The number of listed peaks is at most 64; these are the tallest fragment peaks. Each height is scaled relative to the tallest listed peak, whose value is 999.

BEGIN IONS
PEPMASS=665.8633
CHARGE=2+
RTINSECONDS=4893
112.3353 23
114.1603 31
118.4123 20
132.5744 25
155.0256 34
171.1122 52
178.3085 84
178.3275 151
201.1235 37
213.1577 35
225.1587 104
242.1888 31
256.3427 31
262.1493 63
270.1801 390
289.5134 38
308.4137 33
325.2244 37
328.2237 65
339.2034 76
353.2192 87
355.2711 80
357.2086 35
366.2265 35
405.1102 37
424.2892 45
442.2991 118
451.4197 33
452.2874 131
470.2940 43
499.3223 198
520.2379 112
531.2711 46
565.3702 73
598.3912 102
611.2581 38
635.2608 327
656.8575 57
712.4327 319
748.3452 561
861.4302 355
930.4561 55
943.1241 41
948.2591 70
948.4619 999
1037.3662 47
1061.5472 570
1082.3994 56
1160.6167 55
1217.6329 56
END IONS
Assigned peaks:
948.46 y8
1061.55 y9
748.35 y6
270.18 b3
861.43 y7
635.26 y5
452.29 b5-H2O
442.30 a5
520.24 y4
565.37 b6-H2O
262.15 y2
656.86 precursor-H2O^2
1217.63 y11
1160.62 y10
930.46 y8-H2O
171.11 b2
531.27 y9^2
470.29 b5
201.12 int LS
213.16 int VL
242.19 a3
Peptide: LGVLSLLDEESR
Certainty: firm
Modified residues: none
Molecular formula: C57H99N15O21
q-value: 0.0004
Neutral mass: 1329.712 Da
Stretches of unproven order: S11-R12

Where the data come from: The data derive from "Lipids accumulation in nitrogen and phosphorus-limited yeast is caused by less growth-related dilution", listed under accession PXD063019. Organisms in this study: Yarrowia lipolytica and Rhodotorula toruloides. The sample: strain: IFO0880; material: cells; method: label-free data-dependent acquisition, Orbitrap Fusion Lumos. The peptides result from digestion with trypsin. Fragmented by HCD.